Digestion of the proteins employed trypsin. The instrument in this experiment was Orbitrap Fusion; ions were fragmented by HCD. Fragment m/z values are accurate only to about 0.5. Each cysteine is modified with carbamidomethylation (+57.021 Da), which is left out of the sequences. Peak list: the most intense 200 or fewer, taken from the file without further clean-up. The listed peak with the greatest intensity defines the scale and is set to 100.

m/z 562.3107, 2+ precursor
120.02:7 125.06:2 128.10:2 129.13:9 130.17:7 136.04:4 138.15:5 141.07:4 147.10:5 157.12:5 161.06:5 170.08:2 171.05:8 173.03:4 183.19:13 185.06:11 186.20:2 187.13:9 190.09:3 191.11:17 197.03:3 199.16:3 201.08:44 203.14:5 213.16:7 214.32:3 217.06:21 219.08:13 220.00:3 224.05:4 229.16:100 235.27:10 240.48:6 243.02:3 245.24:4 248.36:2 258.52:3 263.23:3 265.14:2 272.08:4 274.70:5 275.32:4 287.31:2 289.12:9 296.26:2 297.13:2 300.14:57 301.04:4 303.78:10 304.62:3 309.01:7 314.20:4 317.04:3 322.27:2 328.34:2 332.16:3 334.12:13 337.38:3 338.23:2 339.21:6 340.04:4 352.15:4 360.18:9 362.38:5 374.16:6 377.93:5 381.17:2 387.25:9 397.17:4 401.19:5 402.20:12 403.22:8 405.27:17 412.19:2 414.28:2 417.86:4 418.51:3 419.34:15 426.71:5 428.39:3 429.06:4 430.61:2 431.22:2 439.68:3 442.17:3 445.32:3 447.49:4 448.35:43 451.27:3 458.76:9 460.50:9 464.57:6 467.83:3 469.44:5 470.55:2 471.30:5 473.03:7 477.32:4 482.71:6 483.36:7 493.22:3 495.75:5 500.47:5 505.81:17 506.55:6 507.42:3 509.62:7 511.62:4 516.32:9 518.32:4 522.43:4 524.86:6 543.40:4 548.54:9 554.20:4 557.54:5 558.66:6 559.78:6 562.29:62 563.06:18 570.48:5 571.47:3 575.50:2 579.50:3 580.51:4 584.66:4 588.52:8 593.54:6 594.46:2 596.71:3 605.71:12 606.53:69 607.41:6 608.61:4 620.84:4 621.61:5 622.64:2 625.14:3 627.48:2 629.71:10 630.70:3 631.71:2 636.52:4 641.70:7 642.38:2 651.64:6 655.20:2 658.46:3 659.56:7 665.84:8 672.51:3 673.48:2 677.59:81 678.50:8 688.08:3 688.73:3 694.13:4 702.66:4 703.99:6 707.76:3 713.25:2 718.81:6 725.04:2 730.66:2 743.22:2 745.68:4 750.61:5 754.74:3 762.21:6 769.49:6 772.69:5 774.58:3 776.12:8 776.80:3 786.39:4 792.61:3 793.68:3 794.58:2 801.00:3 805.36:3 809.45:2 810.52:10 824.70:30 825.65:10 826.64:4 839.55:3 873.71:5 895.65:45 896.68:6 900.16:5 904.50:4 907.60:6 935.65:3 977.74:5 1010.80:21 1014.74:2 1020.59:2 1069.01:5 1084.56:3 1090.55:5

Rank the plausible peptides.
LDAFAPFSKK (99%)

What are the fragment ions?
201.08 [a2]; 229.16 [b2]; 275.32 [y2]; 300.14 [b3]; 303.78 [y5++]; 362.38 [y3]; 419.34 [a4]; 448.35 [y8++]; 518.32 [b5]; 606.53 [y5]; 607.41 [y5 M+1]; 677.59 [y6]; 678.50 [y6 M+1]; 824.70 [y7]; 825.65 [y7 M+1]; 895.65 [y8]; 896.68 [y8 M+1]; 977.74 [b9]; 1010.80 [y9]